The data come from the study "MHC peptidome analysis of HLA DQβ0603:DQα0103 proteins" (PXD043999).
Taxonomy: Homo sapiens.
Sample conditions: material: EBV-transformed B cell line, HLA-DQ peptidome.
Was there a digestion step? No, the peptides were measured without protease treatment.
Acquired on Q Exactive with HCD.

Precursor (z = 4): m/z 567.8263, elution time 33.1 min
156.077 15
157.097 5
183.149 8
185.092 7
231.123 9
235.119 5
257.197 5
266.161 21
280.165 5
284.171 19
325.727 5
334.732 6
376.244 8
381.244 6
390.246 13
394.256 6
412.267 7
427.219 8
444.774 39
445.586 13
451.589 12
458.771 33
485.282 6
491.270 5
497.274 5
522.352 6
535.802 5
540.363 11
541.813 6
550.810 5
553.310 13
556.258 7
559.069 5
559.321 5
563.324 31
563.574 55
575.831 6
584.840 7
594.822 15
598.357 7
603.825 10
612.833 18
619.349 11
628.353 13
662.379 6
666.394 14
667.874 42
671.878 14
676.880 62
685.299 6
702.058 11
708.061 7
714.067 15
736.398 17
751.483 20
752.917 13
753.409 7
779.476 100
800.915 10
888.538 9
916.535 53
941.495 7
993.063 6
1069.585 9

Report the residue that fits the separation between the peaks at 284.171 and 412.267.
The distance between the peaks is 128.096, which fits the residue mass of lysine (K), 128.095.

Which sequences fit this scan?
PLARDLLHPSLEEEKKKHK
Confidence: very high

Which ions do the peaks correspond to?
{"157.097": "internal PS-CO", "183.149": "a(2)", "185.092": "internal PS", "235.119": "internal HP", "257.197": "internal KK", "266.161": "y(2)-H2O", "284.171": "y(2)", "334.732": "y(5)++", "390.246": "b(7)++", "394.256": "y(3)-H2O", "412.267": "y(3)", "427.219": "internal PSLE", "451.589": "y(11)+++", "458.771": "b(8)++", "491.270": "b(13)+++", "497.274": "y(12)+++", "522.352": "y(4)-H2O", "540.363": "y(4)", "541.813": "b(10)-H2O++", "550.810": "b(10)++", "553.310": "b(5)", "556.258": "internal PSLEE", "563.324": "prec-H2O++++", "563.574": "prec-NH3++++", "575.831": "y(9)-H2O++", "584.840": "y(9)++", "598.357": "b(11)-H2O++", "619.349": "y(10)-H2O++", "628.353": "y(10)++", "662.379": "b(17)+++", "666.394": "b(6)", "667.874": "y(11)-H2O++", "671.878": "b(12)++", "676.880": "y(11)++", "685.299": "internal PSLEEE", "708.061": "b(18)+++", "736.398": "b(13)++", "751.483": "a(7)", "779.476": "b(7)", "800.915": "b(14)++", "888.538": "a(8)", "916.535": "b(8)", "993.063": "b(17)++"}